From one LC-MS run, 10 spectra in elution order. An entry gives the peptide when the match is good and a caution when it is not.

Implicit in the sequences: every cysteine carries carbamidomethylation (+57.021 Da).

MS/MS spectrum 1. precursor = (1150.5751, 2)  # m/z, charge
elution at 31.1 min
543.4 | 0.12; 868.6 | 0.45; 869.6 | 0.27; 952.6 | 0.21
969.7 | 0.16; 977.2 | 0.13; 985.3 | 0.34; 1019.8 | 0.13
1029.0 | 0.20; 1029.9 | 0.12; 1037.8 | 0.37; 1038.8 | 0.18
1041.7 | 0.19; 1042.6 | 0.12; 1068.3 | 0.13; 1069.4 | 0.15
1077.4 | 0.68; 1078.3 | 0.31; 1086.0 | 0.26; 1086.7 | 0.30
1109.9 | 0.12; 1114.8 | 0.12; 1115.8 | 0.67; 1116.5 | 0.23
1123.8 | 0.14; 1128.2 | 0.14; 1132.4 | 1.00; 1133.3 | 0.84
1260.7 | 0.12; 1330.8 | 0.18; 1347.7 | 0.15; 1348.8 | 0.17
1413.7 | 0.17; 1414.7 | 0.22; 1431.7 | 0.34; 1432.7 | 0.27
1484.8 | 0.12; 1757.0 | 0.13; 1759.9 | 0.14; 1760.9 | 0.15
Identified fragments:
ion	m/z
y(5)	543.4
y(8)	868.6
y(8) M+1	869.6
b(9)	952.6
y(9)	969.7
b(19) 2+	985.3
y(20) 2+	1037.8
b(20) 2+	1041.7
b(21) 2+ or y(21)-H2O 2+	1077.4
y(12)	1260.7
b(13)	1330.8
y(13)	1347.7
b(14)-H2O	1413.7
b(14)-NH3	1414.7
b(14)	1431.7
b(14) M+1	1432.7
y(14)	1484.8
b(17)	1757.0
y(17)	1759.9
y(17) M+1	1760.9
Leading candidate: KPNTVSTSHSGSFTPNNPDLAK isolated at M+1
Confidence: very high
Molecular formula: C98H155N29O35
Bonds covered: 10 of 21
Taxon: Mus musculus
Observed mass: 2299.136 Da (M+1 peak)

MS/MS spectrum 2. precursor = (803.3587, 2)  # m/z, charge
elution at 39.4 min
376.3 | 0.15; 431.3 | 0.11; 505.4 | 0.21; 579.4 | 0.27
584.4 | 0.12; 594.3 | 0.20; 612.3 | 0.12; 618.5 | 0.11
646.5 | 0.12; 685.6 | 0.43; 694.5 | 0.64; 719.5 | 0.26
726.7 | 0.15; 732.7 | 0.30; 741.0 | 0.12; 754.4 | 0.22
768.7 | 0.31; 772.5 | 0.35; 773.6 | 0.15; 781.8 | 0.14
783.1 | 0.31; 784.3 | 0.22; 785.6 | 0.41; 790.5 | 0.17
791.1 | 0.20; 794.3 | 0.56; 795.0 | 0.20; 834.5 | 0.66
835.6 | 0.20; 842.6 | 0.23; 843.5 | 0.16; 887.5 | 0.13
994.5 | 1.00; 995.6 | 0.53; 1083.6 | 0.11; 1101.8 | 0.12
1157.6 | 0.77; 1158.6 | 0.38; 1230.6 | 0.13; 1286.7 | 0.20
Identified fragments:
ion	m/z
y(4)	376.3
b(4)-H2O	431.3
y(5)	505.4
y(10) 2+	579.4
a(5)	584.4
b(5)-H2O	594.3
b(5)	612.3
y(6)	618.5
y(12) 2+	694.5
y(7)	719.5
b(6)-H2O	754.4
b(6)	772.5
b(6) M+1	773.6
prec-H2O 2+	794.3
y(8)	834.5
y(8) M+1	835.6
b(7)	887.5
y(9)	994.5
y(9) M+1	995.6
b(9)-H2O	1083.6
y(10)	1157.6
y(10) M+1	1158.6
b(10)	1230.6
y(11)	1286.7
Leading candidate: FATEYCN(+0.98)TIEGTAK
Confidence: very high
Molecular formula: C69H104N16O26S
Bonds covered: 9 of 13
Taxon: Mus musculus
Observed mass: 1604.703 Da

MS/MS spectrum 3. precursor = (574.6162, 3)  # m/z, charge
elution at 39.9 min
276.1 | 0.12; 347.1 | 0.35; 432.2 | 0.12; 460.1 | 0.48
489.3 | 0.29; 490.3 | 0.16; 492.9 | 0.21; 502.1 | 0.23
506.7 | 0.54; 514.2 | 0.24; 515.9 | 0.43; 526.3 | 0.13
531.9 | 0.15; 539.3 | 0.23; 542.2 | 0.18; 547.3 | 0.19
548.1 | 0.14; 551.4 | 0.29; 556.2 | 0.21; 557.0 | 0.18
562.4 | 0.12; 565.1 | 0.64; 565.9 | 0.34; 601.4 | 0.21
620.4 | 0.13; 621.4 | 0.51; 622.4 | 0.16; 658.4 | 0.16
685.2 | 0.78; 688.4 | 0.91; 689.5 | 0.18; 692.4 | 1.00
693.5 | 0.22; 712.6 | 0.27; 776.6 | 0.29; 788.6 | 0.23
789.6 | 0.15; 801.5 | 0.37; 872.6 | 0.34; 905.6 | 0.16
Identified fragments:
ion	m/z
y(8) 2+	432.2
y(9) 2+ or y(4)-NH3	489.3
b(10) 2+	515.9
b(5)-NH3	526.3
b(11) 2+	551.4
y(5)	621.4
y(5) M+1	622.4
b(6)	658.4
y(6)	692.4
y(6) M+1	693.5
y(13) 2+	712.6
y(14) 2+	776.6
b(15) 2+	788.6
Leading candidate: GLKPM(+15.99)DSN(+0.98)GLADPYVK
Confidence: high
Molecular formula: C75H120N18O26S
Bonds covered: 7 of 15
Taxon: Mus musculus
Observed mass: 1720.827 Da

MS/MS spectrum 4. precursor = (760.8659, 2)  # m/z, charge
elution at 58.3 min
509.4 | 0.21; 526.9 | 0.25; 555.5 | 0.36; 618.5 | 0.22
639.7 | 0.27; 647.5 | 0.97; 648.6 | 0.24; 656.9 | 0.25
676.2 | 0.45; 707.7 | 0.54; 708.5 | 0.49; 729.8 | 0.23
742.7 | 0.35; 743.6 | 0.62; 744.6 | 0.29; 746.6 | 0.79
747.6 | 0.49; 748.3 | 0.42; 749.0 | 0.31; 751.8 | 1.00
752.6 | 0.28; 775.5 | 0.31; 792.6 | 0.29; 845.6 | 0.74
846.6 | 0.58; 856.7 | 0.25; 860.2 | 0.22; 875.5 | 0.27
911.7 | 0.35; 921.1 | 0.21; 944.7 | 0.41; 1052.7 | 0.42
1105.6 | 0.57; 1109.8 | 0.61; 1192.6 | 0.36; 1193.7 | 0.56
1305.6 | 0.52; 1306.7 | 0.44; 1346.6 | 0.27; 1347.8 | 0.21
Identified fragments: none made
Leading candidate: unknown
Observed mass: 1519.717 Da

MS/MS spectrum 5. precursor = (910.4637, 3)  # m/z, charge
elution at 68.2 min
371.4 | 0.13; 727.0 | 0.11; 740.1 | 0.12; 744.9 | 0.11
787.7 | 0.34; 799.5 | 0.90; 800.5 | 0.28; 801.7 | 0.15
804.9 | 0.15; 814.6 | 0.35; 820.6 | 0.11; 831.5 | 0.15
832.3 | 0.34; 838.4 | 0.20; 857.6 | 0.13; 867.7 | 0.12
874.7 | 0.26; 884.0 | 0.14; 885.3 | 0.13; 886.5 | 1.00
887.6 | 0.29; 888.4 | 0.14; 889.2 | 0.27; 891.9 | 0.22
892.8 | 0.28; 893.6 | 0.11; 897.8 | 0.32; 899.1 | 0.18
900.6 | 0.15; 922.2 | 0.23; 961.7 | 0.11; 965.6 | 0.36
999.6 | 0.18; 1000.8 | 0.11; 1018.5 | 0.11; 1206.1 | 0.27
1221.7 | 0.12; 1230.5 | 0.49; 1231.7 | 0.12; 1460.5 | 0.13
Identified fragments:
ion	m/z
y(3)	371.4
b(14) 2+	744.9
y(7)	799.5
y(7) M+1	800.5
b(9)-NH3	838.4
y(8)	886.5
y(8) M+1	887.6
b(17) 2+	922.2
b(18) 2+	965.6
y(9)	999.6
y(9) M+1	1000.8
b(10)	1018.5
y(22) 2+	1230.5
Leading candidate: AVVPQDSSAYLVEEIQLSPDSEPVR isolated at M+1
Confidence: high
Molecular formula: C119H190N30O43
Bonds covered: 7 of 24
Taxon: Mus musculus
Observed mass: 2728.369 Da (M+1 peak)

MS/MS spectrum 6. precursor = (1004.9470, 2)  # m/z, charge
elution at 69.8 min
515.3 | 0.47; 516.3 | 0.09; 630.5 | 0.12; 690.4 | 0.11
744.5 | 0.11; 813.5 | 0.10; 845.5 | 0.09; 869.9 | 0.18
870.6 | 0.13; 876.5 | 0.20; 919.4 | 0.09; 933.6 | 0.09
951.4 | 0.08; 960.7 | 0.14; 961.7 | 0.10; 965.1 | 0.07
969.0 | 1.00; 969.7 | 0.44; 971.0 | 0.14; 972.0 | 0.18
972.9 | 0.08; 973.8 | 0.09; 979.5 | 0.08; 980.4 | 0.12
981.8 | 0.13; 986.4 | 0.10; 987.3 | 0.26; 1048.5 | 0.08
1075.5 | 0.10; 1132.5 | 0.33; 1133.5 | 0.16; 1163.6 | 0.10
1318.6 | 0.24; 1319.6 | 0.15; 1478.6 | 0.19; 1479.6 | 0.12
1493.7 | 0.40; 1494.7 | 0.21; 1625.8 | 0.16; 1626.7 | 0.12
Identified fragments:
ion	m/z
y(4)	515.3
y(4) M+1	516.3
y(5)	630.5
b(6)	690.4
y(6)	744.5
y(13) 2+	813.5
y(7)	845.5
y(14) 2+	869.9
b(7)	876.5
y(15) 2+	919.4
b(8)	933.6
y(8)	960.7
y(8) M+1	961.7
b(9)	1048.5
y(9)	1075.5
y(10)	1132.5
y(10) M+1	1133.5
b(10)	1163.6
y(11)	1318.6
y(11) M+1	1319.6
y(12)	1478.6
y(12) M+1	1479.6
b(13)	1493.7
b(13) M+1	1494.7
y(13)	1625.8
y(13) M+1	1626.7
Leading candidate: GLVIFCWGDDTNDPENR isolated at M+1
Confidence: very high
Molecular formula: C86H126N24O30S
Bonds covered: 12 of 16
Taxon: Mus musculus
Observed mass: 2007.879 Da (M+1 peak)

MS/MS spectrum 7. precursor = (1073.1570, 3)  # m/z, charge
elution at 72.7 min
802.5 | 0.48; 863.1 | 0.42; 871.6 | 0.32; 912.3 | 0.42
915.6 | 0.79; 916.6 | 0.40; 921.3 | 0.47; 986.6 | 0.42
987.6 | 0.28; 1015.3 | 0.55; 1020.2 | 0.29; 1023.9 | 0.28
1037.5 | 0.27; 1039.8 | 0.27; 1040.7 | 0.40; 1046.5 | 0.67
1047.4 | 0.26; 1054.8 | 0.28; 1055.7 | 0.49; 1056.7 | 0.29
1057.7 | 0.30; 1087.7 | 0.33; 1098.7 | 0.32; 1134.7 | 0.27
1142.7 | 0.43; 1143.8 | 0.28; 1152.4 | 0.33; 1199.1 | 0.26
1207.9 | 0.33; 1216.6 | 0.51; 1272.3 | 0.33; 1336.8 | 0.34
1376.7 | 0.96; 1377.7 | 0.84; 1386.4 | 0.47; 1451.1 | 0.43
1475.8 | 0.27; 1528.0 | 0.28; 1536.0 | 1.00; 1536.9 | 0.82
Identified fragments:
ion	m/z
y(7)	802.5
y(8)	915.6
y(8) M+1	916.6
y(9)	986.6
y(9) M+1	987.6
y(27) 3+	1015.3
y(10)	1087.7
b(21) 2+	1152.4
y(11)	1216.6
y(12)	1376.7
y(12) M+1	1377.7
b(26) 2+	1451.1
y(13)	1475.8
Leading candidate: SSPSFSSLHYQDAGN(+0.98)YVCETALQEVEGLK
Confidence: very low
Lower-ranked matches: SSPSFSSLHYQ(+0.98)DAGNYVCETALQEVEGLK (very low); SSPSFSSLHYQDAGNYVCETALQEVEGLK isolated at M+1 (very low)
Observed mass: 3216.449 Da

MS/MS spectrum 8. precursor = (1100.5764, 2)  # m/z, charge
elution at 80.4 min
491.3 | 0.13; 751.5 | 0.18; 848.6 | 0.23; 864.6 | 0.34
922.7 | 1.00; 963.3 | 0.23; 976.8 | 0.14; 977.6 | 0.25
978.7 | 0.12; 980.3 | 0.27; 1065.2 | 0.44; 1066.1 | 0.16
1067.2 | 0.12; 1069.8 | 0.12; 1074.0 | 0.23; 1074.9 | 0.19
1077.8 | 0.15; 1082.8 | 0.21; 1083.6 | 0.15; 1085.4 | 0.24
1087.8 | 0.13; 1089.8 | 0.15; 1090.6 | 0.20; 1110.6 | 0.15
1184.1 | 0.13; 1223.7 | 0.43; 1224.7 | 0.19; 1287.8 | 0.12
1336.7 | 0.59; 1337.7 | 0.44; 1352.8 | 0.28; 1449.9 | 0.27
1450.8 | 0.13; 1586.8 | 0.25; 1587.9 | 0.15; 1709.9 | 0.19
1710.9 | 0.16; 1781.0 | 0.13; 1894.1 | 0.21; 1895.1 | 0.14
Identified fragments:
ion	m/z
y(4)	491.3
b(8)	751.5
y(7)	848.6
b(9)	864.6
y(16) 2+	922.7
y(8)	963.3
b(10)	977.6
b(10) M+1	978.7
y(17) 2+	980.3
b(11)	1090.6
y(9)	1110.6
y(10)	1223.7
y(10) M+1	1224.7
y(11)	1336.7
y(11) M+1	1337.7
b(13)	1352.8
y(12)	1449.9
y(12) M+1	1450.8
y(13)	1586.8
y(13) M+1	1587.9
b(16)	1709.9
b(16) M+1	1710.9
b(17)	1781.0
b(18)	1894.1
b(18) M+1	1895.1
Leading candidate: LGAN(+0.98)SGLHIIIFDEIDAICK
Confidence: high
Molecular formula: C98H158N24O31S
Bonds covered: 12 of 19
Taxon: Mus musculus
Observed mass: 2199.138 Da

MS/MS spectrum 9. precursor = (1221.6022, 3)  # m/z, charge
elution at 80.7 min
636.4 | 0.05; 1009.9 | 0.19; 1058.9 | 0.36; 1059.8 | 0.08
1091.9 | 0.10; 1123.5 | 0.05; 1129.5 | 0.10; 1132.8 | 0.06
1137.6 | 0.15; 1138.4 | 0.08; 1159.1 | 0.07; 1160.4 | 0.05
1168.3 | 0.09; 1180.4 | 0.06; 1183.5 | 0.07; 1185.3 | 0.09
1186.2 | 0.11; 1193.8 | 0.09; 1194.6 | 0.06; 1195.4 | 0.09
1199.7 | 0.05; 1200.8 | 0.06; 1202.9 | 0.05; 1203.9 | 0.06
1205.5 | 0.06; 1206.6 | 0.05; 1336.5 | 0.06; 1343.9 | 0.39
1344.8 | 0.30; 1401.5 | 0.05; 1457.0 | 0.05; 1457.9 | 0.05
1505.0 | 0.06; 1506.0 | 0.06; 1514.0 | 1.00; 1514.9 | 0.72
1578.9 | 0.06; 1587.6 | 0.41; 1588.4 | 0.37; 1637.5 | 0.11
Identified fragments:
ion	m/z
b(5)	636.4
y(27) 3+	1009.9
y(18) 2+ or y(28) 3+	1058.9
y(29) 3+	1091.9
b(21) 2+	1205.5
b(23) 2+	1336.5
y(24) 2+	1343.9
y(25) 2+	1401.5
y(27) 2+	1514.0
y(28)-H2O 2+	1578.9
y(28) 2+	1587.6
y(29) 2+	1637.5
Leading candidate: LYLVFPQDPSALSDSFHHLQLFDQDSSN(+0.98)VVSR
Confidence: low
Lower-ranked matches: LYLVFPQDPSALSDSFHHLQ(+0.98)LFDQDSSNVVSR (very low); LYLVFPQDPSALSDSFHHLQLFDQDSSNVVSR isolated at M+1 (very low); LYLVFPQDPSALSDSFHHLQLFDQ(+0.98)DSSNVVSR (very low)
The extra dalton could be deamidation or an isotope peak.
Taxon: Mus musculus
Observed mass: 3661.785 Da

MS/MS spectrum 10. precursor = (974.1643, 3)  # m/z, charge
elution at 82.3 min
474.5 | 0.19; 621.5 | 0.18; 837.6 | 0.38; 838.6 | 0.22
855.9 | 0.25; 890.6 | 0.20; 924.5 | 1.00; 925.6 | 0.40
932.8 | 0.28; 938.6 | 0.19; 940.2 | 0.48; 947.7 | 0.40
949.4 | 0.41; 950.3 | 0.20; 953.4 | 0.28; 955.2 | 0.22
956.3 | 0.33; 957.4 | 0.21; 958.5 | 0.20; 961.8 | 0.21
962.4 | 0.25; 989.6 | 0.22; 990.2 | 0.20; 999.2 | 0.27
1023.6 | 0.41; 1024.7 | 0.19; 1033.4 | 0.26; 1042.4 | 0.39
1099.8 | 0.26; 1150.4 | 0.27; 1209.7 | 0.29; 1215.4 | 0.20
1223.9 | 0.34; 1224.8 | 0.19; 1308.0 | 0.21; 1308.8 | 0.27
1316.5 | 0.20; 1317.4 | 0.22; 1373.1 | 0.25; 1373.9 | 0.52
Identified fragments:
ion	m/z
y(5)	621.5
y(7)	837.6
y(7) M+1	838.6
y(8)	924.5
y(8) M+1	925.6
b(18) 2+	949.4
b(10)	989.6
b(19)-H2O 2+	990.2
b(19) 2+	999.2
y(9)	1023.6
y(9) M+1	1024.7
b(20) 2+	1042.4
b(22) 2+	1150.4
y(11)	1209.7
b(25) 2+	1317.4
b(26) 2+	1373.9
Leading candidate: ASSIPGHPLQ(+0.98)LFVFTDGEVSDTFSVIR
Confidence: moderate
Observed mass: 2919.471 Da

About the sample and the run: The sample under study is from Mus musculus. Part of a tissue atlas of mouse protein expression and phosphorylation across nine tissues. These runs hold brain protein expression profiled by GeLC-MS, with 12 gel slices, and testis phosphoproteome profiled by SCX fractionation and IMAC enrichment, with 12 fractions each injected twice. The sample: run type: fraction series; material: brain; extract: whole proteome, in-gel tryptic digest; fraction: 6. The protease here was trypsin. The mass spectrometer used was LTQ Orbitrap, with CID as the fragmentation method. Low-resolution MS/MS; allow 0.5 m/z on fragment masses.